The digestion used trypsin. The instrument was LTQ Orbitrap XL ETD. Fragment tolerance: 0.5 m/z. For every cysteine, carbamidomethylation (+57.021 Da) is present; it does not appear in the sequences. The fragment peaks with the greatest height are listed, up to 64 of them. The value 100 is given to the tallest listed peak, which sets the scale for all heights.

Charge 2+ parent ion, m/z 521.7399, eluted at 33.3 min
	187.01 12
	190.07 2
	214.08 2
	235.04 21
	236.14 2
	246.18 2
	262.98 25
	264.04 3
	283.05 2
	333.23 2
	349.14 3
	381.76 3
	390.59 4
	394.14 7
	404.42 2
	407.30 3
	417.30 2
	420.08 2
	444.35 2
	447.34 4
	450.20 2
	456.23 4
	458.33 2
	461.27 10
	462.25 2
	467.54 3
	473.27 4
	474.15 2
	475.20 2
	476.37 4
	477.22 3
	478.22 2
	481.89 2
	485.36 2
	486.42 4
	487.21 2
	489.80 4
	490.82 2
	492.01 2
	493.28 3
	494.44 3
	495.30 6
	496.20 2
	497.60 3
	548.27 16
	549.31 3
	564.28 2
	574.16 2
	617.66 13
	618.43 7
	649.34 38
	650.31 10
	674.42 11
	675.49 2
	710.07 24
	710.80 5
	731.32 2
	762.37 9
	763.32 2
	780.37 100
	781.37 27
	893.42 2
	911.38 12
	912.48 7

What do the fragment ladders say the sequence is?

The 2+ precursor at m/z 521.7399 corresponds to a neutral mass of 1041.465 Da.

From the C-terminus, the y series, with water plus one proton (19.018) as its origin:
y2 246.18: +227.16 = maybe A + R, or K/Q + V, or L/I + N; order not shown
y3 333.23: +87.05 = S
y 461.27: +128.04 = maybe K/Q, or A + G; order not shown
y 548.27: +87.00 = S
y 649.34: +101.07 = T
y 780.37: +131.03 = M
y 911.38: +131.01 = M
End of the y ladder to MH+: 131.09 = M

b fragments, read from the N-terminus, starting with one proton (1.007):
b2 262.98: +261.97 = maybe D + F, or D + M(+15.99), or M + M, or V + Y; order not shown
b3 394.14: +131.16 = M
b4 495.30: +101.16 = T

Partial sequence: MMMTS<128.04>S<227.16>.

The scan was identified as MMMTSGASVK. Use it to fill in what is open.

Gap 128.04 -> GA (128.059)
Gap 227.16 -> VK (227.163)
Peptide mass: 1041.466 Da (calculated).

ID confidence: 0.99
Fragment annotation:
mz,ion
235.04,a2
246.18,y2
262.98,b2
333.23,y3
394.14,b3
456.23,y9^2
461.27,y5
462.25,y5 M+1
495.30,b4
496.20,b4 M+1
548.27,y6
549.31,y6 M+1
649.34,y7
650.31,y7 M+1
762.37,y8-H2O
780.37,y8
781.37,y8 M+1
911.38,y9
912.48,y9 M+1